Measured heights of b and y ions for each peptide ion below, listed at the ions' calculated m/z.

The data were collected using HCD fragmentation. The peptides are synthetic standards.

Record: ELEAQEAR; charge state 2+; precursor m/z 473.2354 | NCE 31
574.294 <100> <y5>
703.337 <98> <y6>
503.257 <59> <y4>
246.156 <48> <y2>
375.199 <43> <y3>
175.119 <27> <y1>
243.134 <19> <b2>
816.421 <5> <y7>
252.132 <4> <y4^2>
372.177 <2> <b3>

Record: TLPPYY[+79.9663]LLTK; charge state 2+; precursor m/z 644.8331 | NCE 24
537.767 <100> <y8^2>
1074.527 <5> <y8>
215.139 <3> <b2>
977.474 <3> <y7>
489.241 <1> <y7^2>

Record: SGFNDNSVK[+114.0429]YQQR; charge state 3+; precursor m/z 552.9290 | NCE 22
683.329 <100> <y10^2>
756.863 <77> <y11^2>
594.299 <71> <y4>
418.722 <66> <y5^2>
785.374 <38> <y12^2>
836.437 <35> <y5>
626.307 <32> <y9^2>
431.236 <25> <y3>
145.061 <22> <b2>
568.794 <18> <y8^2>
292.129 <14> <b3>
303.178 <13> <y2>
468.257 <13> <y6^2>
532.244 <11> <b9^2>
511.773 <10> <y7^2>
821.342 <9> <b8>
722.274 <7> <b7>
175.119 <6> <y1>
297.653 <6> <y4^2>
521.199 <6> <b5>
1063.480 <5> <b9>
406.172 <4> <b4>
635.242 <3> <b6>
935.506 <3> <y6>
1022.538 <3> <y7>
677.805 <2> <b11^2>

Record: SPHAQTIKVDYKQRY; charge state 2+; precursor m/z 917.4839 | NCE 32
825.442 <100> <y13^2>
757.399 <60> <y5>
1099.589 <28> <y8>
322.151 <26> <b3>
1313.721 <23> <y10>
1512.817 <22> <y12>
393.188 <21> <b4>
1441.780 <21> <y11>
971.495 <20> <y7>
872.426 <17> <y6>
1212.674 <15> <y9>
756.912 <12> <y12^2>
735.378 <11> <b7>
873.968 <11> <y14^2>
521.247 <9> <b5>
594.336 <9> <y4>
1077.569 <9> <b10>
466.241 <7> <y3>
622.294 <7> <b6>
338.182 <5> <y2>
721.394 <5> <y11^2>
1649.876 <5> <y13>
185.092 <4> <b2>
826.947 <4> <b14^2>
657.364 <2> <y10^2>
863.473 <2> <b8>
962.542 <2> <b9>

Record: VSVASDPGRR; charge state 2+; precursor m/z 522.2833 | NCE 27
485.294 <100> <y4>
559.272 <36> <b6>
175.119 <10> <y1>
357.213 <8> <b4>
286.176 <5> <b3>
429.233 <5> <y8^2>
472.749 <5> <y9^2>
869.448 <4> <b9>
187.108 <3> <b2>
687.353 <3> <y6>
758.390 <3> <y7>
379.699 <2> <y7^2>
600.321 <1> <y5>

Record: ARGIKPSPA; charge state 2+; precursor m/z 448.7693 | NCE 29
187.108 <100> <y2>
526.346 <37> <b5>
710.431 <28> <b7>
312.203 <21> <b6^2>
355.719 <12> <b7^2>
413.251 <12> <y8^2>
404.245 <9> <b8^2>
371.193 <8> <y4>
398.251 <7> <b4>
274.140 <6> <y3>
623.399 <5> <b6>
669.393 <4> <y7>
228.146 <3> <b2>
285.167 <1> <b3>
499.287 <1> <y5>

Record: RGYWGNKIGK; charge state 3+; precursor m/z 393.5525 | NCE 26
377.193 <100> <b3>
616.378 <77> <y6>
620.294 <46> <b5>
147.113 <38> <y1>
317.218 <37> <y3>
204.134 <33> <y2>
563.273 <33> <b4>
559.356 <30> <y5>
734.337 <22> <b6>
445.313 <21> <y4>
516.772 <21> <b9^2>
488.262 <18> <b8^2>
862.432 <13> <b7>
282.140 <11> <b4^2>
214.130 <10> <b2>
280.182 <10> <y5^2>
308.692 <10> <y6^2>
223.160 <5> <y4^2>
401.732 <5> <y7^2>
802.457 <5> <y7>

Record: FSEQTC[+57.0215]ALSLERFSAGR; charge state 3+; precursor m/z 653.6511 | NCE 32
734.372 <100> <y13^2>
798.402 <64> <y14^2>
906.439 <57> <y16^2>
683.848 <53> <y12^2>
862.923 <53> <y15^2>
603.833 <30> <y11^2>
511.773 <23> <y9^2>
568.315 <19> <y10^2>
235.108 <14> <b2>
347.193 <6> <y6^2>
468.257 <6> <y8^2>
175.119 <4> <y1>
411.714 <4> <y7^2>
537.278 <2> <y5>
364.150 <1> <b3>
390.210 <1> <y4>
492.209 <1> <b4>
593.257 <1> <b5>

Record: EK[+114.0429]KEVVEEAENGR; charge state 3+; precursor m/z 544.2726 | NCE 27
546.263 <100> <y5>
675.306 <89> <y6>
804.348 <88> <y7>
475.226 <66> <y4>
346.183 <34> <y3>
728.394 <21> <b5>
827.462 <14> <b6>
903.417 <12> <y8>
630.315 <11> <y11^2>
414.235 <10> <b6^2>
543.277 <10> <b8^2>
232.140 <9> <y2>
273.635 <9> <y5^2>
402.678 <8> <y7^2>
478.756 <8> <b7^2>
452.212 <7> <y8^2>
372.188 <5> <b2>
578.796 <5> <b9^2>
629.325 <5> <b4>
956.505 <5> <b7>
338.156 <4> <y6^2>
364.701 <4> <b5^2>
175.119 <2> <y1>
238.117 <2> <y4^2>
315.166 <2> <b4^2>
643.317 <2> <b10^2>
751.384 <2> <y12^2>
1085.547 <1> <b8>

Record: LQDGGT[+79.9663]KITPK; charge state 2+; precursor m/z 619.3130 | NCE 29
244.166 <100> <y2>
345.213 <54> <y3>
996.476 <52> <y9>
242.150 <47> <b2>
994.461 <23> <b9>
893.413 <22> <b8>
881.449 <21> <y8>
357.177 <17> <b3>
498.742 <14> <y9^2>
147.113 <13> <y1>
586.392 <9> <y5>
562.771 <8> <y10^2>
441.228 <7> <y8^2>
780.329 <6> <b7>
458.297 <5> <y4>
546.260 <2> <b10^2>
824.428 <2> <y7>

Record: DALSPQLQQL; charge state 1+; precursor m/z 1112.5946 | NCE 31
726.414 <100> <y6>
387.187 <25> <b4>
300.155 <20> <b3>
612.299 <20> <b6>
725.383 <20> <b7>
260.160 <17> <y2>
388.219 <11> <y3>
813.446 <10> <y7>
853.441 <10> <b8>
187.071 <8> <b2>
501.303 <8> <y4>

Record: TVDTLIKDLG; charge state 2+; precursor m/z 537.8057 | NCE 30
201.123 <100> <b2>
874.488 <96> <y8>
432.245 <61> <y4>
545.329 <42> <y5>
316.150 <26> <b3>
658.413 <23> <y6>
886.488 <21> <b8>
759.461 <20> <y7>
417.198 <11> <b4>
771.461 <11> <b7>
530.282 <6> <b5>
189.123 <5> <y2>
443.748 <5> <b8^2>
643.366 <3> <b6>
304.150 <2> <y3>
380.234 <2> <y7^2>